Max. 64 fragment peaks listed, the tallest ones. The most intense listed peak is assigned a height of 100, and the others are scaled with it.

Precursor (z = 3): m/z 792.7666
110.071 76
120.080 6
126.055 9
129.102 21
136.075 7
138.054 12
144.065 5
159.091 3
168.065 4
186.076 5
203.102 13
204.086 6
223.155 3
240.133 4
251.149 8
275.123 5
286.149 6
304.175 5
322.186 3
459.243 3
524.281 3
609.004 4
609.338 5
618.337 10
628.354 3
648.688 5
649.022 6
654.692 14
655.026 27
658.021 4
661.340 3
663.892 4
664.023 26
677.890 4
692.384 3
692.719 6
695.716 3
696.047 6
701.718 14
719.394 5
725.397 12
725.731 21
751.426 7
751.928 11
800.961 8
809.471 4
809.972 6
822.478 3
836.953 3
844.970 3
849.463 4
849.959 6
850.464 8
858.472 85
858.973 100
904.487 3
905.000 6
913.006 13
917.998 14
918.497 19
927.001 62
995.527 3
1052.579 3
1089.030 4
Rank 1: REPKRTLTSVSVFVDHHLAPS, 0.90
Molecular formula: C105H170N32O31; Calculated mass: 2375.2710 Da; Precursor error: +2.9 ppm; Explained intensity: 61%
Ions assigned: y2 at 203.102, y5 at 524.281, y6 at 661.340, b2 at 286.149, b11++ at 628.354, b12++ at 677.890, b13++ at 751.426, b14++ at 800.961, b15++ at 858.472, b16++ at 927.001, b17++ at 995.527, b9-NH3 at 1052.579, b15-H2O++ at 849.463, b15-NH3++ at 849.959, b16-H2O++ at 917.998, b16-NH3++ at 918.497, int HL-CO at 223.155, int HL at 251.149, int HH at 275.123, int HLA at 322.186, int HHLA at 459.243, immonium H at 110.071, immonium F at 120.080, b13++ M+1 at 751.928, b15-NH3++ M+1 at 850.464, b15++ M+1 at 858.973

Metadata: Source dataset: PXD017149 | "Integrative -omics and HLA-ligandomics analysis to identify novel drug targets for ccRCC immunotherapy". The specimen is from Homo sapiens. Conditions of this sample: material: tumor tissue; clinical group: clear cell renal cell carcinoma; extract: HLA class II peptides (Tü39 and L243 immunoprecipitation). No protease was added before measurement. Spectra were recorded on LTQ Orbitrap using HCD fragmentation.